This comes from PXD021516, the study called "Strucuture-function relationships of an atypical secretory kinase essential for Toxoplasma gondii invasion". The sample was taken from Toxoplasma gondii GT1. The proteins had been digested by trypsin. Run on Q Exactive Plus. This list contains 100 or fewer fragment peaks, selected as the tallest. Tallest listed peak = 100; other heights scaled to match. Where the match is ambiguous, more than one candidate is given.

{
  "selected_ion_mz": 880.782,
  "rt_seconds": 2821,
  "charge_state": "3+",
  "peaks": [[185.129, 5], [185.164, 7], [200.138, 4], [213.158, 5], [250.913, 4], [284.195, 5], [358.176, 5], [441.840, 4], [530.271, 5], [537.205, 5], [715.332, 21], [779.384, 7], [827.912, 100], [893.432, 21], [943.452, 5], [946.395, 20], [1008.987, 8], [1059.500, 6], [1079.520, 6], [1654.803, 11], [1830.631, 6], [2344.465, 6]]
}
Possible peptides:
1. LVAQAAAMVMPPNNPKDFDVENIR - 90%
Mods: none; Chemical formula: C115H186N32O35S2; Explained intensity: 61%; Cleavages seen: 6 of 23; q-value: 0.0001; Protein's organism: Toxoplasma gondii
Identified fragments:
185.16	a2+
213.16	b2+
284.20	b3+
779.38	y13++
827.91	y14++
893.43	y15++
1079.52	y19++
1654.80	y14+